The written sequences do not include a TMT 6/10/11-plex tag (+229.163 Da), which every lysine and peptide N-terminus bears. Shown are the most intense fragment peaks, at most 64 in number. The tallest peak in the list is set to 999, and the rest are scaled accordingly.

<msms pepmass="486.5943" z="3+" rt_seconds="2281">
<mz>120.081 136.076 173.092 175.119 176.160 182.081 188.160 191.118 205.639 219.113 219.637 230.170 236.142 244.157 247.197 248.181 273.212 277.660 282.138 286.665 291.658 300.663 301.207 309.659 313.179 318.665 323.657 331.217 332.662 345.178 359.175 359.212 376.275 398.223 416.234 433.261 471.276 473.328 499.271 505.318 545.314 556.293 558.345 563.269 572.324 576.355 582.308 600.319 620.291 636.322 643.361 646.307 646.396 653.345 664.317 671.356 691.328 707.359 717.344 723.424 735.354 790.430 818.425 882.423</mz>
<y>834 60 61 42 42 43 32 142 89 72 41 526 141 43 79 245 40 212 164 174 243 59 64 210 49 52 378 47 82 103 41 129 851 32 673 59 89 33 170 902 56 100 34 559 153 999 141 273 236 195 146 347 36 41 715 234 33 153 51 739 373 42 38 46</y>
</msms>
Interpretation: EGM(ox)TAFAEK - 99%
Mods: oxidation on M3 | Theoretical neutral mass: 1456.7638 Da | Explained intensity: 71% | Bonds covered: 8 of 8 | Organism: Drosophila melanogaster | Neutral mass: 1456.761 Da | Order not shown by the fragments: none
Labelled peaks:
ion	m/z
y(3)+	576.355
y(2)+	505.318
y(1)+	376.275
F immonium	120.081
y(4)+	723.424
b(4)+	664.317
b(2)+	416.234
b(3)+	563.269
whole tag	230.170
b(5)+	735.354
b(4)-H2O+	646.307
b(4)-CH4SO+	600.319
b(5)-CH4SO+	671.356
a(4)+	636.322
b(3)-CH4SO+	499.271
a(5)+	707.359
internal-AF-CO	191.118
b(1)+	359.212
internal-AF	219.113
internal-TA	173.092
b(5)-H2O+	717.344
a(1)+	331.217
b(6)+	882.423
y(2)-H2O++	244.157
b(6)-CH4SO+	818.425
y(3)-H2O+	558.345
b(2)-H2O+	398.223

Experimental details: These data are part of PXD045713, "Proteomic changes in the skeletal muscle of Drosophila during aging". Sample species: Drosophila melanogaster. Sample details: run type: fraction series; strain: w1118; material: thorax (skeletal muscle), male; mixed conditions: age 1 week and 8 weeks; fraction: 7. Digestion was done with trypsin. Spectra from Orbitrap Fusion, fragmentation method HCD.